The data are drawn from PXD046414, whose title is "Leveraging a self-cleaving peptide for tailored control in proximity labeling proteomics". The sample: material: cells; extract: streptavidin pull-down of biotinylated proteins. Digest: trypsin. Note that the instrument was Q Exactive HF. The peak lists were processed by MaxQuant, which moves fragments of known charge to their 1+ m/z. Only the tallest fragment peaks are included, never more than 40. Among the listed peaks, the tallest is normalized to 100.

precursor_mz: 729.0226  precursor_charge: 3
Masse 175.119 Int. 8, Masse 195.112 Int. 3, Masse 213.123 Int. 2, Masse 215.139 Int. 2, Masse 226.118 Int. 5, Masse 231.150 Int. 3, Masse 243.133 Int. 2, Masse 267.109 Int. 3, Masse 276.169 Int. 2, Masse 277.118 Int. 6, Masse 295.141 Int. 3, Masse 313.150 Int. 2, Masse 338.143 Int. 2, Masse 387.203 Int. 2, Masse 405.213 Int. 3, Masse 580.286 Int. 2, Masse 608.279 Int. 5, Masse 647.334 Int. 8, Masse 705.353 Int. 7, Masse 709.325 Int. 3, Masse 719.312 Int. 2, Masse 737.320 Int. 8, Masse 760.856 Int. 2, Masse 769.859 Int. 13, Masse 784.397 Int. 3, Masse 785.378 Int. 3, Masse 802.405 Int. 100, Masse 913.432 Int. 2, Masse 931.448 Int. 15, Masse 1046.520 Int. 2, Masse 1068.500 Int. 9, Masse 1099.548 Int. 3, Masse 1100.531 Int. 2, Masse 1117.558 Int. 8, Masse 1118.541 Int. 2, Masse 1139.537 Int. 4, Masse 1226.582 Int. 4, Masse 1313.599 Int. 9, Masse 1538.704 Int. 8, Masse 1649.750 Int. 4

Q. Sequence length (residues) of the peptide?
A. Residues: 20.

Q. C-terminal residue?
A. Arginine, R.

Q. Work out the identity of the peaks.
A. 175.12 y1 +R; 705.35 y7; 802.41 y8 +P; 931.45 y9 +E; 1068.50 y10 +H; 1139.54 y11 +A; 1226.58 y12 +S; 1313.60 y13 +S; 1538.70 y15 +PQ; 769.86 y15^2; 276.17 b2 +KF; 405.21 b3 +E; 647.33 b5 +IE; 1046.52 b9; 1117.56 b10 +A; 784.40 y8-18; 785.38 y8-17; 913.43 y9-18; 1649.75 y16-18; 387.20 b3-18; 1099.55 b10-18; 1100.53 b10-17; 760.86 b14-17^2; 215.14 int(EI-28); 226.12 int(PQ); 243.13 int(EI); 267.11 int(HE); 277.12 int(FE); 295.14 int(PQS-18); 313.15 int(PQS); 338.14 int(AHE); 608.28 int(PQSSAH)

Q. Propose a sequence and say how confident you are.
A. KFEIEPQSSAHEPGGSLSER
Posterior probability: 0.99